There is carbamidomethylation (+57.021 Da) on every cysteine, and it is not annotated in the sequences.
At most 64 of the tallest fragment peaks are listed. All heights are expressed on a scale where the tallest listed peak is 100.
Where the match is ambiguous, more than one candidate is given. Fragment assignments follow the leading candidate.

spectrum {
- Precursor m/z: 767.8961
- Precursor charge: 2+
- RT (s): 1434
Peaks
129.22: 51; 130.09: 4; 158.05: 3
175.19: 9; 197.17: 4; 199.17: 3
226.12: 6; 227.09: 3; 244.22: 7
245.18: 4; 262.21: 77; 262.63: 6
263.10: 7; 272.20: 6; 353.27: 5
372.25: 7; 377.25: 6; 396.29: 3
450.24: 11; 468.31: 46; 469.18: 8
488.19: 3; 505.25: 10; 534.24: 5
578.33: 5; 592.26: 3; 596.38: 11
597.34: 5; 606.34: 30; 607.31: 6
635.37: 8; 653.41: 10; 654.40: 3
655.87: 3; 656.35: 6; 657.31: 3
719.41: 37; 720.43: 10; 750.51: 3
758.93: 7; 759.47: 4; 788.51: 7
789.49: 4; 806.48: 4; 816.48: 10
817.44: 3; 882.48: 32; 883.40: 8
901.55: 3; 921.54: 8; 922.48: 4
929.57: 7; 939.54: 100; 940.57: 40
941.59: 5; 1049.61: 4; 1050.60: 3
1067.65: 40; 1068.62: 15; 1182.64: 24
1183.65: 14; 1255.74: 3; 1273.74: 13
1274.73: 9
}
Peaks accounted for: y1-NH3 = 158.05, y1 = 175.19, a2 = 197.17, y2-H2O = 244.22, y2 = 262.21, b3 = 353.27, y3 = 377.25, b4-H2O = 450.24, b4 = 468.31, b4 M+1 = 469.18, y4-NH3 = 488.19, y4 = 505.25, b5-H2O = 578.33, b5 = 596.38, b5 M+1 = 597.34, y5 = 606.34, y5 M+1 = 607.31, b6-H2O = 635.37, b6 = 653.41, b6 M+1 = 654.40, y11 2+ = 655.87, y6 = 719.41, y6 M+1 = 720.43, prec-H2O 2+ = 758.93, a7 = 788.51, b7 = 816.48, b7 M+1 = 817.44, y7 = 882.48, y7 M+1 = 883.40, a8 = 901.55, y8-H2O = 921.54, b8 = 929.57, y8 = 939.54, y8 M+1 = 940.57, y9-H2O = 1049.61, y9 = 1067.65, y9 M+1 = 1068.62, y10 = 1182.64, y10 M+1 = 1183.65, b11-H2O = 1255.74, b11 = 1273.74, b11 M+1 = 1274.73
Candidates:
#1 [Gln->pyro-Glu]-QLKDKGYLTQDSR (secure, 99%)
Modified residues: cyclisation to pyroglutamate on the N-terminus
Calculated mass: 1533.7787 Da
Error: -0.7 ppm
Explained intensity: 82%
Bond coverage: 11 of 12
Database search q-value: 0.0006
Source protein: Small ribosomal subunit protein uS9c (rps9, O20029)
Position in protein: 158-170
Species: Chlamydomonas reinhardtii
Residues the ladder does not order: Q1-L2

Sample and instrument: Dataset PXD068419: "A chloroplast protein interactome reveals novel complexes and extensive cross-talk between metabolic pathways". Sample source (organism): Chlamydomonas reinhardtii. The sample: material: cells; genotype: expressing Venus-3xFLAG-tagged chloroplast protein; treatment: anti-FLAG affinity purification; medium: TP medium, air bubbling, 150 umol photons m-2 s-1 light; extract: FLAG pull-down eluate, in-gel tryptic digest. Proteins were subjected to digestion with trypsin. Instrument | Orbitrap Fusion Lumos. The fragment scans are low resolution (about ±0.5 m/z).